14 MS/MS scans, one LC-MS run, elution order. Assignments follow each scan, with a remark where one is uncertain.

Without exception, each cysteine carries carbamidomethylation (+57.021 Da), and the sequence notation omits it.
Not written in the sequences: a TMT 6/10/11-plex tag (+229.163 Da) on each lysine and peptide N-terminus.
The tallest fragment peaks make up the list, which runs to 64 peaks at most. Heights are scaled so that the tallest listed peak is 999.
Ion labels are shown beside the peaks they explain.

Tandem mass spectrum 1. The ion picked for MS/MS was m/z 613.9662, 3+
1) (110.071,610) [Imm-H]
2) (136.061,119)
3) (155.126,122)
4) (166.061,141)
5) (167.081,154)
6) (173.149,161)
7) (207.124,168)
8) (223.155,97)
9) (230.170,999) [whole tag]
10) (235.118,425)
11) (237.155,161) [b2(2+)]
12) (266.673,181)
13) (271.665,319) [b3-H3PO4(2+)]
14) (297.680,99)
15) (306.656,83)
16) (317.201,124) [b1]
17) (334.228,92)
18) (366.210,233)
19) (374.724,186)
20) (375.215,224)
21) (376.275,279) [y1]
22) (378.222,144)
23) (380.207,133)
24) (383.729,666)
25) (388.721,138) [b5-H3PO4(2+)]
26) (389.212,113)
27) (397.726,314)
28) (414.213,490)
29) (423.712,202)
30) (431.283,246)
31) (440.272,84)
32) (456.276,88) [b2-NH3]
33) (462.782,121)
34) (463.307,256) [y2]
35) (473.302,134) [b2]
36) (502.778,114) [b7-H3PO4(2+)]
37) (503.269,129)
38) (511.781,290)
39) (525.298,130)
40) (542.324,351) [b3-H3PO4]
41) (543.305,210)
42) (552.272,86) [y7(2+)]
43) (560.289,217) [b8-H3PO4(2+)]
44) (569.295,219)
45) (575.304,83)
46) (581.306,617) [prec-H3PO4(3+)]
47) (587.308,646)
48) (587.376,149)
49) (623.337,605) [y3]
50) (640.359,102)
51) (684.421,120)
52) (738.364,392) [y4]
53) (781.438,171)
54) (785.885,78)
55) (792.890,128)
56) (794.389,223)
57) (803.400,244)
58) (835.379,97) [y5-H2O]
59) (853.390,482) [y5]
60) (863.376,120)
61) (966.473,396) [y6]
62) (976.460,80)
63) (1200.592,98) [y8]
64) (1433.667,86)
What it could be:
- SRS(ph)PHLDDCSK (confidence 99%)
Modifications: phosphorylation on S3
Cleavages seen: 10 of 10
Observed mass: 1838.877 Da

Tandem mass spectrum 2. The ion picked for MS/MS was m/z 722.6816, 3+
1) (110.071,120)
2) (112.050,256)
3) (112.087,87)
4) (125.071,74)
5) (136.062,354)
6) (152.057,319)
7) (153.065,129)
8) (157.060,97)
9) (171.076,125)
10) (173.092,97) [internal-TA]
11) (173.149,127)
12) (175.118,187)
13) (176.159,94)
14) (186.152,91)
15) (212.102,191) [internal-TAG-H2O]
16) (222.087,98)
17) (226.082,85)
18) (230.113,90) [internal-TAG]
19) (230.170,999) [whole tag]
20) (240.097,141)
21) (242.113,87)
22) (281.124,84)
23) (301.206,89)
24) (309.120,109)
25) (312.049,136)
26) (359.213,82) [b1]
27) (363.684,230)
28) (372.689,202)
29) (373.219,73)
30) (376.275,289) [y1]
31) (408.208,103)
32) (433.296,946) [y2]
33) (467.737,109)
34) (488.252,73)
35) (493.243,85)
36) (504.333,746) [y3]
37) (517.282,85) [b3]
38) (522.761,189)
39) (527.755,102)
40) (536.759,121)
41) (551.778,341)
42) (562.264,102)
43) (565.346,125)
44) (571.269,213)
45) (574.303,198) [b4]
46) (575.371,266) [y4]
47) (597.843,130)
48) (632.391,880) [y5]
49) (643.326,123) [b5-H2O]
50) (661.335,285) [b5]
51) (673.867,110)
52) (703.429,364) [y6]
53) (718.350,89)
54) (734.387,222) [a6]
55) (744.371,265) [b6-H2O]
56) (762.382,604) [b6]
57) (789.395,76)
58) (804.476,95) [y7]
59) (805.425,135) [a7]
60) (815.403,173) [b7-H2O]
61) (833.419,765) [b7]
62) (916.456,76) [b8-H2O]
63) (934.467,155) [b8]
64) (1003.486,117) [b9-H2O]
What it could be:
- EGTGSTATSSS(ph)STAGAAGK (confidence 35%)
- EGTGSTATSS(ph)SSTAGAAGK (confidence 30%)
- EGTGSTATSSSS(ph)TAGAAGK (confidence 25%)
- EGTGSTATS(ph)SSSTAGAAGK (confidence 10%)
Observed mass: 2165.023 Da

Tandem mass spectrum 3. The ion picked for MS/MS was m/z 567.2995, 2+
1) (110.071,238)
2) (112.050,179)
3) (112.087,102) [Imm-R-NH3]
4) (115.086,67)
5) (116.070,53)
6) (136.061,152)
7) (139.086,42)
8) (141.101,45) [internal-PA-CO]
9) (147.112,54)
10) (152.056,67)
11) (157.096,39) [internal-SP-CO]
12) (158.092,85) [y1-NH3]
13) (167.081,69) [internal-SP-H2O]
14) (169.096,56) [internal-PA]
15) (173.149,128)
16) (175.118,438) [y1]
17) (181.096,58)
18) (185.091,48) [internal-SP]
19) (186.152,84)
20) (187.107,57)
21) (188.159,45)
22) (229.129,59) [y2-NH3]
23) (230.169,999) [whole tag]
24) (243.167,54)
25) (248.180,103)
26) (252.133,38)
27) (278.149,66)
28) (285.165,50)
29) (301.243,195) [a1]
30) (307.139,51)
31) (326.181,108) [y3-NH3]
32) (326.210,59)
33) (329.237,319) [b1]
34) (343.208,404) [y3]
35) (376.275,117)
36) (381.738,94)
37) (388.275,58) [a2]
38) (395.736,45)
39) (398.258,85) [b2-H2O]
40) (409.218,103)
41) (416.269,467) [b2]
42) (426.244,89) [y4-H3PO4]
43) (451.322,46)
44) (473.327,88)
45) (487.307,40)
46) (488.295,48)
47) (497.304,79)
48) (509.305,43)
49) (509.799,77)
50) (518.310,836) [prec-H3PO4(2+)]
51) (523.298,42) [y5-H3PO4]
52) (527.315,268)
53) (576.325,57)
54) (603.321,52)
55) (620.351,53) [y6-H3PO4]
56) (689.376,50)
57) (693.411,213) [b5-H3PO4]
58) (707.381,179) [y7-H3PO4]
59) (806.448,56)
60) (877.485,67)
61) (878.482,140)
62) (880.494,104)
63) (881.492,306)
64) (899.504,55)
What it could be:
- VSPPT(ph)PAR (confidence 99%)
Modifications: phosphorylation on T5
Cleavages seen: 4 of 7
Observed mass: 1132.584 Da

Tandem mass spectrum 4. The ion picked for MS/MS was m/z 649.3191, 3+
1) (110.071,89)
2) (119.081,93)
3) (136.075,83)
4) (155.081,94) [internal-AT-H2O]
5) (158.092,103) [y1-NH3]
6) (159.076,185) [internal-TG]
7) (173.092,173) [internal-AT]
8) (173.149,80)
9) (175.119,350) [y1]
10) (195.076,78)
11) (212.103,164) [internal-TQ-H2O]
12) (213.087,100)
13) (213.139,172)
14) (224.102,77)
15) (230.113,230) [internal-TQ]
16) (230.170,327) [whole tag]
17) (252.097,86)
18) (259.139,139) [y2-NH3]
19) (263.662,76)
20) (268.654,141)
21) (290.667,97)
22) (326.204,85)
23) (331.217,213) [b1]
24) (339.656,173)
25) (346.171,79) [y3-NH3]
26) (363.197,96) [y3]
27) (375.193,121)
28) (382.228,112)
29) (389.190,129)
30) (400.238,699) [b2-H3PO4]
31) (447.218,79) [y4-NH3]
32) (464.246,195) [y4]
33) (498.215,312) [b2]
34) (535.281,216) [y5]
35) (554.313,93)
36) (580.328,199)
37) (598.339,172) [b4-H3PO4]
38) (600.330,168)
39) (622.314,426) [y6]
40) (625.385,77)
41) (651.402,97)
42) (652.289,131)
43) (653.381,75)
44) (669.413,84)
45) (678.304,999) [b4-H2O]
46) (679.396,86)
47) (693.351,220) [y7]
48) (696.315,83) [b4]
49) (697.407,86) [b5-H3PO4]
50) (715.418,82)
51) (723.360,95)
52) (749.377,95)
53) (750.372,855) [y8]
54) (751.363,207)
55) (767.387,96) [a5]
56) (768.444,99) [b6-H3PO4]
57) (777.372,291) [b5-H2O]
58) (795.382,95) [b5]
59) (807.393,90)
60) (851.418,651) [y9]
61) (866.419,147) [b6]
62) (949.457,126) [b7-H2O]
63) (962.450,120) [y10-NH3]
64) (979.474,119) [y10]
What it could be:
- TS(ph)PTVATQTGASATSTR (confidence 99%)
Modifications: phosphorylation on S2
Cleavages seen: 14 of 16
Observed mass: 1944.935 Da

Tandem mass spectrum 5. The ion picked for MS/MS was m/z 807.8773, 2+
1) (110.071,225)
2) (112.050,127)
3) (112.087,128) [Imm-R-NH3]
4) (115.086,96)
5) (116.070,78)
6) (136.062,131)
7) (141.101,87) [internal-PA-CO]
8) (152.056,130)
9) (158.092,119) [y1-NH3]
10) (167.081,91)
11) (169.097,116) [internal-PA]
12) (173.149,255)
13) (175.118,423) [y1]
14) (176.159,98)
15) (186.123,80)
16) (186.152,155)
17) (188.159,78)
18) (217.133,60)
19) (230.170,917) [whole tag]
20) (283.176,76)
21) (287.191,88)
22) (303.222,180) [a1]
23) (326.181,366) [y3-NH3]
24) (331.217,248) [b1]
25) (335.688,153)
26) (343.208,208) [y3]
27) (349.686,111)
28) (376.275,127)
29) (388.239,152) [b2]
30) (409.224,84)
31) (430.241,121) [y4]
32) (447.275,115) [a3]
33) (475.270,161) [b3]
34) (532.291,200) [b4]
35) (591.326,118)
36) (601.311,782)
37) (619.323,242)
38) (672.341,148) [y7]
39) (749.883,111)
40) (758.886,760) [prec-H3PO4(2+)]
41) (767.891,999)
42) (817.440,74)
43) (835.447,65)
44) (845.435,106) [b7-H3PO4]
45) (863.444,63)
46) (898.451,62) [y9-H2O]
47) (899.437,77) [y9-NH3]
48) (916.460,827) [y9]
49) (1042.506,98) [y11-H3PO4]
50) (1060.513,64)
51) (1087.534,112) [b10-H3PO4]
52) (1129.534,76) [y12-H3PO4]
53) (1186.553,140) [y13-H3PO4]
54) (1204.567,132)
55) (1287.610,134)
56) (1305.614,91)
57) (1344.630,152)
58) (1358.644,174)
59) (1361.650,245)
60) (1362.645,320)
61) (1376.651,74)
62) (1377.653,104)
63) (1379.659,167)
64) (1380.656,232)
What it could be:
- TGSGS(ph)PFAGNSPAR (confidence 98%)
Modifications: phosphorylation on S5
Cleavages seen: 9 of 13
Observed mass: 1613.740 Da

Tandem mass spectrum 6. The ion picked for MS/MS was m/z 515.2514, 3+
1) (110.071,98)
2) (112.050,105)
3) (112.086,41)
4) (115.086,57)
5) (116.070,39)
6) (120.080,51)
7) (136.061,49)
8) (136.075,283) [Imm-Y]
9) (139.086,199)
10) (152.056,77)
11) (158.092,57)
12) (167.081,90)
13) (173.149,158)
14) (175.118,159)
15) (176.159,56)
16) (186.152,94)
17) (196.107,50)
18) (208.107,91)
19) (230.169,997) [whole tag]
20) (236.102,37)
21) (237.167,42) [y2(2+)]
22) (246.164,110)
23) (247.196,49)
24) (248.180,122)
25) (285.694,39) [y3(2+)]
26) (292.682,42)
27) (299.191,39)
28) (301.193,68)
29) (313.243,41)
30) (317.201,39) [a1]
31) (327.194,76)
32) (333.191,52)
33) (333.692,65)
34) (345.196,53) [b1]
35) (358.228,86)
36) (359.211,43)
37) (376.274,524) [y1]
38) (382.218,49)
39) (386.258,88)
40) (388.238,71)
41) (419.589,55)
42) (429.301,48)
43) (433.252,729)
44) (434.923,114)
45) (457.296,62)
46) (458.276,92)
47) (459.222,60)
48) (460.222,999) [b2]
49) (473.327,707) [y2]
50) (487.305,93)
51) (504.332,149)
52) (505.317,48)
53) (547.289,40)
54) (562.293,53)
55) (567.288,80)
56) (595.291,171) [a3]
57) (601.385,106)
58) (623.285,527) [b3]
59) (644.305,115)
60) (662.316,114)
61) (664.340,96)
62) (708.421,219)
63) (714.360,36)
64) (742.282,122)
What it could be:
- DDYPSS(ph)PPK (confidence 80%)
- DDYPS(ph)SPPK (confidence 15%)
Observed mass: 1542.732 Da

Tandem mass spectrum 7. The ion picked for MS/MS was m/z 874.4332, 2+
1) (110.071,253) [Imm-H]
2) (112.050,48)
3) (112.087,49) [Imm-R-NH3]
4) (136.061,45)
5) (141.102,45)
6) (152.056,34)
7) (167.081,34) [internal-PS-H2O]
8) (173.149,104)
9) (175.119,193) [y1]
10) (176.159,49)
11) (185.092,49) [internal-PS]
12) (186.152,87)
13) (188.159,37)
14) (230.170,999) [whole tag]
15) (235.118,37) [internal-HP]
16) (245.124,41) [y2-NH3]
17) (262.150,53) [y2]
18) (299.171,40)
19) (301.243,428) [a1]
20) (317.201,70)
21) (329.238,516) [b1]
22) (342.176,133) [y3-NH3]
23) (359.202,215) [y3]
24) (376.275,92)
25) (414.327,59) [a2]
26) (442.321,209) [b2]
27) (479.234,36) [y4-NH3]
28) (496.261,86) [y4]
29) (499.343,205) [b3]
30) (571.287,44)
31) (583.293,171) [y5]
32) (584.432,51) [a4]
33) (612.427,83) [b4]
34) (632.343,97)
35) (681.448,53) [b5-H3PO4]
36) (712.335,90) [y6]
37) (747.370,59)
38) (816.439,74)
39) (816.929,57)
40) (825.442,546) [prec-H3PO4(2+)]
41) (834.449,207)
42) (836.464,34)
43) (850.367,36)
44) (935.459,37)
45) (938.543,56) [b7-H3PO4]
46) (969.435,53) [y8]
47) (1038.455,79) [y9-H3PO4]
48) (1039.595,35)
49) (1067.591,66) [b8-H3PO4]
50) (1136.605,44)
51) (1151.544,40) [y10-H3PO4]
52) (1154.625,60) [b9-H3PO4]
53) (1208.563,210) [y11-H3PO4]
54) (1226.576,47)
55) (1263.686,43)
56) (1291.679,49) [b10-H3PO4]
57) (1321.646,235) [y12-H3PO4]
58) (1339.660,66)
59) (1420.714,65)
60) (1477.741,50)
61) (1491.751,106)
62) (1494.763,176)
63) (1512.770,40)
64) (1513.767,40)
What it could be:
- VIGIS(ph)QEESHPSR (confidence 99%)
Modifications: phosphorylation on S5
Cleavages seen: 11 of 12
Observed mass: 1746.852 Da

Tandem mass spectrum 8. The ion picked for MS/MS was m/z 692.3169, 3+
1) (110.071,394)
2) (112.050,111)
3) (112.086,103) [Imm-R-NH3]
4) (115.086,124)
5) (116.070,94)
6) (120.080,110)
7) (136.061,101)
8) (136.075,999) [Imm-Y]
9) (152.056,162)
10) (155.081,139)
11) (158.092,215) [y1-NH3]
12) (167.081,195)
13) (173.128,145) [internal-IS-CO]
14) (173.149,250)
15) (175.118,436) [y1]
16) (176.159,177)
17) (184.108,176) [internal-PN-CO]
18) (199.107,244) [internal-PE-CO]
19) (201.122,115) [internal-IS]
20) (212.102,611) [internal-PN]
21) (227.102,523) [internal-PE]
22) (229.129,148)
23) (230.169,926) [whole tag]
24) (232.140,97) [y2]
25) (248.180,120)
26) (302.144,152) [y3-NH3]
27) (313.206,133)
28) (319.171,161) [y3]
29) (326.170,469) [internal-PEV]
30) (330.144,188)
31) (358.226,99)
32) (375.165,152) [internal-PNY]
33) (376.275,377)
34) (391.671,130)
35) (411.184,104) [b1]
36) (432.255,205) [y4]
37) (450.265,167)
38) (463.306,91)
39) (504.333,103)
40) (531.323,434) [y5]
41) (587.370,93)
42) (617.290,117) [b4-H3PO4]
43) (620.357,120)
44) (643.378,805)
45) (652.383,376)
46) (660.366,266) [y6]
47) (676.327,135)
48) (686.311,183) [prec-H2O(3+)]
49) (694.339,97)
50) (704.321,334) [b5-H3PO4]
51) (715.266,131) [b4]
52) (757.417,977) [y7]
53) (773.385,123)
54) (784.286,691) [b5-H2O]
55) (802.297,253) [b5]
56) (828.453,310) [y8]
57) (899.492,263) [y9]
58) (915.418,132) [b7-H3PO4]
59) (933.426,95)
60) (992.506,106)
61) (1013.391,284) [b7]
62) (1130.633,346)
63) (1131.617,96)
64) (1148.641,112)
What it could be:
- T(ph)SCGSPNYAAPEVISGR (confidence 70%)
- TS(ph)CGSPNYAAPEVISGR (confidence 15%)
Observed mass: 2073.929 Da

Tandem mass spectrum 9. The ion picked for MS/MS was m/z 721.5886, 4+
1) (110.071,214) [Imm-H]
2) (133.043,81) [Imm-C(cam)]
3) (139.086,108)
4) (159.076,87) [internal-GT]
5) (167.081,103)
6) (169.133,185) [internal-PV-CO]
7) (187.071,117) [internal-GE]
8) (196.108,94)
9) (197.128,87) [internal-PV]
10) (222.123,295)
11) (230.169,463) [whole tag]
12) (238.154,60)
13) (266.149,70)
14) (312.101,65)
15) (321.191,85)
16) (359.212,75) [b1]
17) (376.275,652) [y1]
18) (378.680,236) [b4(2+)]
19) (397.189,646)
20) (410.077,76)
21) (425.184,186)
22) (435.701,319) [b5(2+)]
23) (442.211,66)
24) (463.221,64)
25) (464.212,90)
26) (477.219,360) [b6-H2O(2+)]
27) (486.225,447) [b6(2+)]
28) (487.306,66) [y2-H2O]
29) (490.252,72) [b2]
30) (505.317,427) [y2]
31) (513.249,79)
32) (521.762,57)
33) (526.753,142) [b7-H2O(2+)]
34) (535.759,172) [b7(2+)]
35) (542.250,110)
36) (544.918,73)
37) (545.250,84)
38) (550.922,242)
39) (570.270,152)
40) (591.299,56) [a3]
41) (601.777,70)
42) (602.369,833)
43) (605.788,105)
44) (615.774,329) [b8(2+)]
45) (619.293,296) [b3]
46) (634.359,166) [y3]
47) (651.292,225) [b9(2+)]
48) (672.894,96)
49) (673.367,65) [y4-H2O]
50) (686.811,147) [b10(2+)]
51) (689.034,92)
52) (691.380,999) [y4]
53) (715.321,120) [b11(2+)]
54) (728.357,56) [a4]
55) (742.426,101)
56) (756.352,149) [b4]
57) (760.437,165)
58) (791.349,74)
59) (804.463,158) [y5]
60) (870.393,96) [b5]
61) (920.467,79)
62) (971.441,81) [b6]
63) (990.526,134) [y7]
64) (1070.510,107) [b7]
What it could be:
- EMEHNTVCAAGTS(ph)PVGEIGEEK (confidence 85%)
- EMEHNTVCAAGT(ph)SPVGEIGEEK (confidence 15%)
Modifications: phosphorylation on S13
Cleavages seen: 17 of 21
Observed mass: 2882.325 Da

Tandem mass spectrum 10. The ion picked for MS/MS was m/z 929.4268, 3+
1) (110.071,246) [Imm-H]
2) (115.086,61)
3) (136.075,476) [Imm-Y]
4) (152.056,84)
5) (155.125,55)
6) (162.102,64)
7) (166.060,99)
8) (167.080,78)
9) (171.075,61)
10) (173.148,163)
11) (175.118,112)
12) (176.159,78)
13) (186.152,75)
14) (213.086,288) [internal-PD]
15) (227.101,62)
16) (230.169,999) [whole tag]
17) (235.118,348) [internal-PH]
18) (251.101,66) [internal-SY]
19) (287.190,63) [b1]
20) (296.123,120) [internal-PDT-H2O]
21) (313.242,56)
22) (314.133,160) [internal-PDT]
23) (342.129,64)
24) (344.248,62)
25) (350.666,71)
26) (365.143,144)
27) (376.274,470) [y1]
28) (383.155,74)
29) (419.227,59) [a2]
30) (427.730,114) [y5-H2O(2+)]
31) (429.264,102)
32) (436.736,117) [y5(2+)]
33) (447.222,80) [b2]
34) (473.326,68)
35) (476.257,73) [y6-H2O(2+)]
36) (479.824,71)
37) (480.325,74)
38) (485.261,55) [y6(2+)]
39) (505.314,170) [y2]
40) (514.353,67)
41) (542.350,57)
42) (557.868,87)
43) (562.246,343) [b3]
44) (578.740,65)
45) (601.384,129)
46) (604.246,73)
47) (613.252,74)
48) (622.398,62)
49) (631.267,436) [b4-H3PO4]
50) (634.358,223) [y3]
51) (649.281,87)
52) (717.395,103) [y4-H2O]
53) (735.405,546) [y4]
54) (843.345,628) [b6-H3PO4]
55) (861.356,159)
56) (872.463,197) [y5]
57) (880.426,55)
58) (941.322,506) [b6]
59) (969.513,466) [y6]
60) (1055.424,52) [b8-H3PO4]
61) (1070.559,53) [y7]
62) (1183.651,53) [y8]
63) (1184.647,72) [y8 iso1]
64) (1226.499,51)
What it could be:
- GCDS(ph)PDPDTSYVLTPHTEEK (confidence 98%)
Modifications: phosphorylation on S4
Cleavages seen: 12 of 19
Observed mass: 2785.259 Da

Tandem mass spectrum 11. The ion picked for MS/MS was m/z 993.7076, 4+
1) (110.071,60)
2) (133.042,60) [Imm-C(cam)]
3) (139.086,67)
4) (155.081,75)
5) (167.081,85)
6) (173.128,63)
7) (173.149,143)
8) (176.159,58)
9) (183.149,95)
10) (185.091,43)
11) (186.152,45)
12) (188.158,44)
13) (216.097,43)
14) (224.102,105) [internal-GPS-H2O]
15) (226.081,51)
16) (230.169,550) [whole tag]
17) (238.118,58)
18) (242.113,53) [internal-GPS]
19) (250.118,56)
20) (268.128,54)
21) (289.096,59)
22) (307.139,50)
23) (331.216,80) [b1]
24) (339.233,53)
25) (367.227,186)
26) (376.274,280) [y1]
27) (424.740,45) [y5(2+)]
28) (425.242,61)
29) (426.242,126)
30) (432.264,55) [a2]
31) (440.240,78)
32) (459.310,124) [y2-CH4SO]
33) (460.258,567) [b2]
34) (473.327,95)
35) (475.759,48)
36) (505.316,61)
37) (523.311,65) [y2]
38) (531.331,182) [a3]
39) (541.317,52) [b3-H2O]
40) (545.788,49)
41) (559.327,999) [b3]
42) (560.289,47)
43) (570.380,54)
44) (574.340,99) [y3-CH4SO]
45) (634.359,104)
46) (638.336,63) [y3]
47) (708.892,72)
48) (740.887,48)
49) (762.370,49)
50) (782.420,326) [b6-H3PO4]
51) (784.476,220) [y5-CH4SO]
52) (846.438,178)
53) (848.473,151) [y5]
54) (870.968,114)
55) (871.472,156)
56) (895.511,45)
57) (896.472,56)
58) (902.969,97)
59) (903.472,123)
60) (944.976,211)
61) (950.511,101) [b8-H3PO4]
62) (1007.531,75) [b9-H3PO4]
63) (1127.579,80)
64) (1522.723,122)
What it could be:
- TEVPGS(ph)PAGTEGNCQEATGPSTVDTQNEPLDM(ox)K (confidence 90%)
Modifications: phosphorylation on S6 and oxidation on M32
Cleavages seen: 7 of 32
Observed mass: 3970.801 Da

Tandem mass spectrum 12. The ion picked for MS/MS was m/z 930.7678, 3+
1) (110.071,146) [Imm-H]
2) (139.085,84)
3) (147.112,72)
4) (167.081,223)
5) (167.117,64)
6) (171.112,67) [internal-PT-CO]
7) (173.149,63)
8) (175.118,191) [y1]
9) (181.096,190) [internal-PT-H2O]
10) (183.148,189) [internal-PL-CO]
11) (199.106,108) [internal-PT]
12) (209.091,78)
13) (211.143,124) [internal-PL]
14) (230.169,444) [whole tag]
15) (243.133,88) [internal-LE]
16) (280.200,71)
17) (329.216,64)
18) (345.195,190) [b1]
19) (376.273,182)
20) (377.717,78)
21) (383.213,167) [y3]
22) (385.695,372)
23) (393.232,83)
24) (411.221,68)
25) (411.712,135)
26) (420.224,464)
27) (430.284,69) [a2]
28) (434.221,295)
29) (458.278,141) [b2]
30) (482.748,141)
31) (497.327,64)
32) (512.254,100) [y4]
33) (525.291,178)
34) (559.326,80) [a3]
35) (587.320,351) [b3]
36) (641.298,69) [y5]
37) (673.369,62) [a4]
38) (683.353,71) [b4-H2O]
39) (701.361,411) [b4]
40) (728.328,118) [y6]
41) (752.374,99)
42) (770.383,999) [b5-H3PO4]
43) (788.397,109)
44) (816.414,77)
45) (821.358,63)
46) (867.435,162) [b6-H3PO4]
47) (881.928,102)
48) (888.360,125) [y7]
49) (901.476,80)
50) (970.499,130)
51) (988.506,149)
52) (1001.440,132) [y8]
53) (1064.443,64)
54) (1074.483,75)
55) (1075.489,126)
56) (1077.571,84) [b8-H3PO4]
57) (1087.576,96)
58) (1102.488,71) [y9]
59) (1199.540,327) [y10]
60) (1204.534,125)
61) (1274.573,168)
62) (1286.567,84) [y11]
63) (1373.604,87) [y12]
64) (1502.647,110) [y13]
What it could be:
- DLENS(ph)PPLIESSPTLCSEEHAR (confidence 99%)
Modifications: phosphorylation on S5
Cleavages seen: 16 of 21
Observed mass: 2789.282 Da

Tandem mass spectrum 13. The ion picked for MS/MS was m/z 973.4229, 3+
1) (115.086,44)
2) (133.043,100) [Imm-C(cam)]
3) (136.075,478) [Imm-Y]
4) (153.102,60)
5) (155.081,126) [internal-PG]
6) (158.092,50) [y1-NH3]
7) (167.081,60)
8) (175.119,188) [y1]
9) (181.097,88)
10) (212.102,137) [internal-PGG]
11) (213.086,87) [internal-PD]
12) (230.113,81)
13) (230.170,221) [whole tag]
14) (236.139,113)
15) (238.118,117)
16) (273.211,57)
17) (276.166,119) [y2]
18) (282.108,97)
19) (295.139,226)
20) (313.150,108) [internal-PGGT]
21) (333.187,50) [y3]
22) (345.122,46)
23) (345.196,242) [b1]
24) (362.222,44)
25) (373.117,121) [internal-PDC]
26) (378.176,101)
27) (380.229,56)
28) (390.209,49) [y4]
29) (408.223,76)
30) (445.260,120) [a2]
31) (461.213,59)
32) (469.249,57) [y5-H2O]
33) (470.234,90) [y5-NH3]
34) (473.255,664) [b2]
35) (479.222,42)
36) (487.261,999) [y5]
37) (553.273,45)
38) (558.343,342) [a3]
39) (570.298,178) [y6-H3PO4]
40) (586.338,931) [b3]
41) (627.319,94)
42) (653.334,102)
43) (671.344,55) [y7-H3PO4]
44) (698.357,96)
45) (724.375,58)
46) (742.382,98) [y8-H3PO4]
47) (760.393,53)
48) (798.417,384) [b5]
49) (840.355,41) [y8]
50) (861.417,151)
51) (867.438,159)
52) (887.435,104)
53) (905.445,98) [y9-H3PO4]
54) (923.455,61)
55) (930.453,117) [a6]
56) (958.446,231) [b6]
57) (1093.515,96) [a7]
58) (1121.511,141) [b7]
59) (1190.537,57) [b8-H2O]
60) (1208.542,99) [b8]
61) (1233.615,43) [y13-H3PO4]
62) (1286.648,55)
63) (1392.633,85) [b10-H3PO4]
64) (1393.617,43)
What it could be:
- DQLPDCYSTT(ph)PGGTLYATT(ph)PGGTR (confidence 75%)
- DQLPDCYST(ph)TPGGTLYATT(ph)PGGTR (confidence 10%)
- DQLPDCYSTTPGGT(ph)LYATT(ph)PGGTR (confidence 5%)
Observed mass: 2917.247 Da

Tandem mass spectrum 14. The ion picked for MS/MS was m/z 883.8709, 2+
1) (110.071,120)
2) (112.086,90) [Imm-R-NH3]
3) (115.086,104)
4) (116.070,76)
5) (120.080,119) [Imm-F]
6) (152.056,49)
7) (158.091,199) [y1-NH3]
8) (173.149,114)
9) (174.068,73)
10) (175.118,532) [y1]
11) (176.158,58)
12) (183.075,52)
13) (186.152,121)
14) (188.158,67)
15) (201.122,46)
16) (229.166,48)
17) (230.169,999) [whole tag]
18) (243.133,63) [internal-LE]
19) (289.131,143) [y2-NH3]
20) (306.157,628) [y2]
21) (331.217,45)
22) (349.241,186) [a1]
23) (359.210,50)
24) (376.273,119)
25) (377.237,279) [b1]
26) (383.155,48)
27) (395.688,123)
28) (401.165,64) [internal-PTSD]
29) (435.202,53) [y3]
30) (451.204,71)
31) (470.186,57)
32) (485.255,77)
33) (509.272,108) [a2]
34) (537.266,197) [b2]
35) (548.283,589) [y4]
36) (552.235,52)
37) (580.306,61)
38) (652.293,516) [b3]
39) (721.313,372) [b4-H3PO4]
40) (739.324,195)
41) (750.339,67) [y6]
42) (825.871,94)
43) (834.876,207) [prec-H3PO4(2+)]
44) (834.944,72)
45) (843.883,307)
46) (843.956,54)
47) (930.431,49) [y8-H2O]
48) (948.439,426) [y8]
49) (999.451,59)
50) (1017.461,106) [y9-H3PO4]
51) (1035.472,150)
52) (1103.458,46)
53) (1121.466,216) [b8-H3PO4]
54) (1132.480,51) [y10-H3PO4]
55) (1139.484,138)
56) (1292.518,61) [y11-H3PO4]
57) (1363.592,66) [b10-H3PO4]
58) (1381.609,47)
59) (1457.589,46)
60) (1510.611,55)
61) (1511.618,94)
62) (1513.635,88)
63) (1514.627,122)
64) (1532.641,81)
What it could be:
- FCDS(ph)PTSDLEMR (confidence 90%)
- FCDSPT(ph)SDLEMR (confidence 5%)
Modifications: phosphorylation on S4
Cleavages seen: 9 of 11
Observed mass: 1765.727 Da

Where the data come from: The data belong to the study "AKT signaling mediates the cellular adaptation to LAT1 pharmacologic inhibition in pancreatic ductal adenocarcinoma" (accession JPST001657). Organism of origin: Homo sapiens. Protein cleavage by trypsin. Instrument for these spectra: Q Exactive.